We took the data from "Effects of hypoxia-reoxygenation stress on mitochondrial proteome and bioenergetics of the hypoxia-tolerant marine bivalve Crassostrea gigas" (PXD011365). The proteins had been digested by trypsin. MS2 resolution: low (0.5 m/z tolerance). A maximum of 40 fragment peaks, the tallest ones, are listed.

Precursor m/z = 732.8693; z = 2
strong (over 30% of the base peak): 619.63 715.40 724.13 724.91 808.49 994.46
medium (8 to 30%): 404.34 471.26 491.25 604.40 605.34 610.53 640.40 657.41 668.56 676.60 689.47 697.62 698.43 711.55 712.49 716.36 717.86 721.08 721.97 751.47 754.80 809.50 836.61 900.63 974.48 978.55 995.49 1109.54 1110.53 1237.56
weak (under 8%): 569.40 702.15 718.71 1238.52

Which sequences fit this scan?
LNQDGEGFLSSVAK (0.99)

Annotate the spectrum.
404.34 y4, 491.25 y5, 604.40 y6, 751.47 y7, 808.49 y8, 994.46 y10, 1109.54 y11, 1237.56 y12, 619.63 y12^2+, 676.60 y13^2+, 471.26 b4, 657.41 b6, 974.48 b9, 640.40 b6-NH3, 724.13 parent-H2O^2+, 809.50 y8 iso1, 995.49 y10 iso1, 1110.53 y11 iso1, 1238.52 y12 iso1

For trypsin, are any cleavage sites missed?
No missed cleavages.

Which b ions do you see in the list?
b4, b6 and b9.

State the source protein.
FYVE-type domain-containing protein (A0A8W8KK63), residues 160 to 173; it is shared, with other genes numbering 1.

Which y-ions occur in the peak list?
y4, y5, y6, y7, y8, y10, y11, y12 and y13.